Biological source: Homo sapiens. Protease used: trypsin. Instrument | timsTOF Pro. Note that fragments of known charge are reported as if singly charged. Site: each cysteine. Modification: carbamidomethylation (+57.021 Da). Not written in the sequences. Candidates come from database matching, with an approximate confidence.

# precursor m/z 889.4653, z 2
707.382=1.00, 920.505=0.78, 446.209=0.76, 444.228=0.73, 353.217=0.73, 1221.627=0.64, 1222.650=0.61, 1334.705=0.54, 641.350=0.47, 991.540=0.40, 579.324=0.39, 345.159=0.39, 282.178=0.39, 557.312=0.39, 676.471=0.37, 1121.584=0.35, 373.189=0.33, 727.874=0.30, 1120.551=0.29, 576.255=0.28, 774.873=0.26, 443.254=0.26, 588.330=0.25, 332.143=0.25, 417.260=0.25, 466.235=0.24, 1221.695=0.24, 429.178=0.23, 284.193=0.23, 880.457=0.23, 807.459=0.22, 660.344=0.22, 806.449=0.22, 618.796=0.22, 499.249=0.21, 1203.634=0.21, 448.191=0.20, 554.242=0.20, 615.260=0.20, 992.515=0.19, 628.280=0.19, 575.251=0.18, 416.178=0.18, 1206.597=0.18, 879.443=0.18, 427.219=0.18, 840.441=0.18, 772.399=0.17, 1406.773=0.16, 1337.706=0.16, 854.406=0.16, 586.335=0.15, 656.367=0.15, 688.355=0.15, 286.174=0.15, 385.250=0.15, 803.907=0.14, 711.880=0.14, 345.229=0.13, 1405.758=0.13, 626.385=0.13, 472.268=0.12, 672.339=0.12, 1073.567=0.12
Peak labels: 286.174 = int ALT; 345.159 = int LCA; 345.229 = y3; 373.189 = b3; 416.178 = int TEAN; 444.228 = b4; 446.209 = int CALT; 557.312 = b5; 579.324 = y5; 707.382 = y6; 774.873 = y14-NH3 2+; 806.449 = y7; 807.459 = y7 isotope; 840.441 = b8-H2O; 880.457 = precursor-H2O 2+; 920.505 = y8; 991.540 = y9; 1203.634 = y11-H2O; 1221.627 = y11; 1334.705 = y12; 1405.758 = y13; 1406.773 = y13 isotope
Match: VLCALTEANVQYAAVR
Assignment confidence: firm
Mods: only the fixed ones
Formula: C77H128N22O24S
Calculated monoisotopic mass: 1776.9193 Da
Precursor error: -1.8 ppm
Share of listed intensity explained: 46%
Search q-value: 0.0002
Protein match: Tyrosine-protein phosphatase non-receptor type 23 (PTPN23, Q9H3S7)
Position in protein: 626-641
Species: Homo sapiens
Neutral mass: 1776.916 Da